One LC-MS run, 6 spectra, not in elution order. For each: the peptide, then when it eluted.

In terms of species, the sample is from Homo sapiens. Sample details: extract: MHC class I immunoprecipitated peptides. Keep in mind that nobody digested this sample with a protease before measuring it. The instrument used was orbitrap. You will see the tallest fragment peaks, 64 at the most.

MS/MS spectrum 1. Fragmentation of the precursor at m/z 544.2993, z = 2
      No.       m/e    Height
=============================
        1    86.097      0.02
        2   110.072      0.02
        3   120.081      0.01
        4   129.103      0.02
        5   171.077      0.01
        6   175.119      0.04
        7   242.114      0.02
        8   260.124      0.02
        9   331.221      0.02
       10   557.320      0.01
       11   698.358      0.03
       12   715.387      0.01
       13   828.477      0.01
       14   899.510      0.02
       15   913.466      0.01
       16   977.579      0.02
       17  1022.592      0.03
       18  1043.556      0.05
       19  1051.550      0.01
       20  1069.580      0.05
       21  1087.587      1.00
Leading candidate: STALGTPERR
Match probability: 0.99
Close rivals: none
Fragment ions: 86.097 -> immonium L/I, 171.077 -> b2-H2O, 175.119 -> y1, 242.114 -> b3-H2O, 260.124 -> b3, 331.221 -> y2, 557.320 -> y4, 698.358 -> y6-NH3, 715.387 -> y6, 828.477 -> y7, 899.510 -> y8, 913.466 -> b9, 1087.587 -> precursor
Retention time: 23.7 min

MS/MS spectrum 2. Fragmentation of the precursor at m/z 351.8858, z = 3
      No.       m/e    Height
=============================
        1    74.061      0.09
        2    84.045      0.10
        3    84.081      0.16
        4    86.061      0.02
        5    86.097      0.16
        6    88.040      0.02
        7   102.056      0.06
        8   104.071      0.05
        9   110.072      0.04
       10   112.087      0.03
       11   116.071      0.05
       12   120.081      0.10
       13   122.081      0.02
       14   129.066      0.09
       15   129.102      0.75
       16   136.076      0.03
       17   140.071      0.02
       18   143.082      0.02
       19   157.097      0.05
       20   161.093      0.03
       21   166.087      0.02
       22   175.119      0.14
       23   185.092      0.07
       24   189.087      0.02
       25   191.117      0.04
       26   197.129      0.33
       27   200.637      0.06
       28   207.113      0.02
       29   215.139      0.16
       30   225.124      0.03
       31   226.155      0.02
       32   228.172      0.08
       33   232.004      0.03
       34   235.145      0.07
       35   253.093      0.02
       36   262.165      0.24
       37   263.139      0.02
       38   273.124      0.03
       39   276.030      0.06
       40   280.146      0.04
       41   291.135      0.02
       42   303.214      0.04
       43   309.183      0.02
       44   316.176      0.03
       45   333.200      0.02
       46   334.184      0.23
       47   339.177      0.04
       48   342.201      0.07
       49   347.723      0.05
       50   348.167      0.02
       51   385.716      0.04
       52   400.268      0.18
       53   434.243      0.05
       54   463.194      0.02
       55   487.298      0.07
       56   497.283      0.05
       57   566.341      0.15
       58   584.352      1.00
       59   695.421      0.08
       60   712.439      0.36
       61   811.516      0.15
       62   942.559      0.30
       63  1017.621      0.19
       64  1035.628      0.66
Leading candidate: EIVKPSPKR
Match probability: 0.99
Close rivals: none
Fragment ions: 84.045 -> immonium E-H2O, 84.081 -> immonium K-NH3, 86.097 -> immonium L/I, 102.056 -> a1, 112.087 -> immonium R-NH3, 175.119 -> y1, 200.637 -> y3 2+, 215.139 -> a2, 225.124 -> b2-H2O, 235.145 -> y4-H2O 2+, 303.214 -> y2, 342.201 -> b3, 347.723 -> y6-H2O 2+, 400.268 -> y3, 487.298 -> y4, 566.341 -> y5-H2O, 584.352 -> y5, 695.421 -> y6-NH3, 811.516 -> y7
Retention time: 18.9 min

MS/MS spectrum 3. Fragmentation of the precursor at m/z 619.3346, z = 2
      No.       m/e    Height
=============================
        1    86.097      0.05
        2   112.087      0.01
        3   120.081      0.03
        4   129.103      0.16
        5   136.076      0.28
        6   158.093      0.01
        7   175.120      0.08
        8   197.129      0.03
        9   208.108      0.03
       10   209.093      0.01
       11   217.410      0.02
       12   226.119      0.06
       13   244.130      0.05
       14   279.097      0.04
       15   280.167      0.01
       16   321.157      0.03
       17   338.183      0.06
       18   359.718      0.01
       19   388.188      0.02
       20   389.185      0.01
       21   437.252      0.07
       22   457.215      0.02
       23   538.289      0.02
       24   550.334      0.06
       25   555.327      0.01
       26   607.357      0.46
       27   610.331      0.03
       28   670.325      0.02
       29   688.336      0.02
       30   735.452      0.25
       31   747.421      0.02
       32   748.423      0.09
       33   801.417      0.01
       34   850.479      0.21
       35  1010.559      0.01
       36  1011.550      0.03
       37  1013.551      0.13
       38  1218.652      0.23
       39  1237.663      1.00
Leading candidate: (-17.03)-QLYDKGLVYR
Match probability: 0.99
Close rivals: none
Fragment ions: 86.097 -> immonium L/I, 112.087 -> immonium R-NH3, 136.076 -> immonium Y, 158.093 -> y1-NH3, 175.120 -> y1, 197.129 -> a2, 244.130 -> internal-DK, 279.097 -> internal-YD, 321.157 -> y2-NH3, 338.183 -> y2, 359.718 -> y6-NH3 2+, 388.188 -> b3, 437.252 -> y3, 550.334 -> y4, 607.357 -> y5, 610.331 -> precursor-H2O 2+, 670.325 -> b6-H2O, 688.336 -> b6, 735.452 -> y6, 801.417 -> b7, 850.479 -> y7, 1013.551 -> y8, 1237.663 -> precursor
Retention time: 65.1 min

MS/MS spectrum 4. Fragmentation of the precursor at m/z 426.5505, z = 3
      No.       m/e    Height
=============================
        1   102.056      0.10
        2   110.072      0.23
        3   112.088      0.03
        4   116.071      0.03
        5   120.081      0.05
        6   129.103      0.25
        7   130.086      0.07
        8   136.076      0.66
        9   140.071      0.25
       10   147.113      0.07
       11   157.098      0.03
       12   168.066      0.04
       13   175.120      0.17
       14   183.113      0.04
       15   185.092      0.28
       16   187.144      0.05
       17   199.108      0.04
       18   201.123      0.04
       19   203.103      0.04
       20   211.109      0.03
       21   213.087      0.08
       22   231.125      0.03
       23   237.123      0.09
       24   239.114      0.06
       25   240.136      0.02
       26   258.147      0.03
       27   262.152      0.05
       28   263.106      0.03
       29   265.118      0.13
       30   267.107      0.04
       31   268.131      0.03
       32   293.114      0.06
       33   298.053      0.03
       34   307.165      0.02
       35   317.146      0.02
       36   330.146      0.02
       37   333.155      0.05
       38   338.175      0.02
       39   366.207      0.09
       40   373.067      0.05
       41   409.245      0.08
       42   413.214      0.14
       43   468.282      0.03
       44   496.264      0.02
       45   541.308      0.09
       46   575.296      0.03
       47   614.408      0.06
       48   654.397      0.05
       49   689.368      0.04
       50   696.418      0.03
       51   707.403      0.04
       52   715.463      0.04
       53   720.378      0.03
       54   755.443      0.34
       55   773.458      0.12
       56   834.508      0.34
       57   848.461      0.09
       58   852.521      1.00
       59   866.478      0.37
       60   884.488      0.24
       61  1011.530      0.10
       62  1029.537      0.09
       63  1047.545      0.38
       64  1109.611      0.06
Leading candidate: ETYETLKHEK
Match probability: 0.99
Close rivals: none
Fragment ions: 102.056 -> a1, 110.072 -> immonium H, 129.103 -> y1-H2O, 130.086 -> y1-NH3, 136.076 -> immonium Y, 147.113 -> y1, 203.103 -> a2, 213.087 -> b2-H2O, 237.123 -> internal-TY-CO, 239.114 -> internal-HE-CO, 258.147 -> y2-H2O, 262.152 -> y4-H2O 2+, 265.118 -> internal-TY, 267.107 -> internal-HE, 293.114 -> internal-YE, 413.214 -> y3, 541.308 -> y4, 654.397 -> y5, 755.443 -> y6, 866.478 -> y7-H2O, 884.488 -> y7, 1029.537 -> y8-H2O, 1047.545 -> y8
Retention time: 21.9 min

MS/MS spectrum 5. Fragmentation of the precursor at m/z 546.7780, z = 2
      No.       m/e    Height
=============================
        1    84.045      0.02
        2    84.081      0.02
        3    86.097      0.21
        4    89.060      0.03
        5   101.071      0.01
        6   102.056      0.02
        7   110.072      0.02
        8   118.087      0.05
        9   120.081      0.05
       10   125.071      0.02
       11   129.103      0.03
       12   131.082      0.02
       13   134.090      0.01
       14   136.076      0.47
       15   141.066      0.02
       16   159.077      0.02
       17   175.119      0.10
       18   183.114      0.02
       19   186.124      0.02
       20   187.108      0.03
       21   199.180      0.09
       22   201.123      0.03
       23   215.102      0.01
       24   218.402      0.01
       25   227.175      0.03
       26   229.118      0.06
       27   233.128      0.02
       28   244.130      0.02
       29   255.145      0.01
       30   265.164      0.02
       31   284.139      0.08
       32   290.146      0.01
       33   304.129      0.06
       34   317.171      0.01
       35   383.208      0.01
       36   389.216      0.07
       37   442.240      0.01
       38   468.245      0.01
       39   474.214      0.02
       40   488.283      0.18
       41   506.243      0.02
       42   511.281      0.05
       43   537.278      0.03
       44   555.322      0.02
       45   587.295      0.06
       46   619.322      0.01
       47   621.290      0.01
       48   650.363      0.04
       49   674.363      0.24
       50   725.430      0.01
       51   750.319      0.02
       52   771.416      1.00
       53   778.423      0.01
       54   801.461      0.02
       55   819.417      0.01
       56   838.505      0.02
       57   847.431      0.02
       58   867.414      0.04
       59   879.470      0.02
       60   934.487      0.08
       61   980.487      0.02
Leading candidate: GTYPWVVDR
Match probability: 0.99
Close rivals: none
Fragment ions: 131.082 -> a2, 136.076 -> immonium Y, 141.066 -> b2-H2O, 159.077 -> b2, 175.119 -> y1, 187.108 -> internal-VD-CO, 215.102 -> internal-VD, 284.139 -> internal-PW, 290.146 -> y2, 304.129 -> b3-H2O, 383.208 -> internal-PWV, 389.216 -> y3, 488.283 -> y4, 674.363 -> y5, 771.416 -> y6, 934.487 -> y7
Retention time: 65.1 min

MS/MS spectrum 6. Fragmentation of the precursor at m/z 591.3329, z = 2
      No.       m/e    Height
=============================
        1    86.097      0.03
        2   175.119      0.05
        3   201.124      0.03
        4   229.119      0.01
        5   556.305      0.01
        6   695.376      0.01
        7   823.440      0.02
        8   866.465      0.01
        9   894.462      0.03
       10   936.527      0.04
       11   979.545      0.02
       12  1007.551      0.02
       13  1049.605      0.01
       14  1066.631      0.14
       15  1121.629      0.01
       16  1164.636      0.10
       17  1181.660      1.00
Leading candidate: DIIQRMHLR
Match probability: 0.99
Close rivals: none
Fragment ions: 86.097 -> immonium L/I, 175.119 -> y1, 201.124 -> a2, 229.119 -> b2, 556.305 -> y4, 695.376 -> y5-NH3, 823.440 -> y6-NH3, 866.465 -> a7, 894.462 -> b7, 936.527 -> y7-NH3, 1007.551 -> b8, 1049.605 -> y8-NH3, 1066.631 -> y8, 1181.660 -> precursor
Retention time: 51.4 min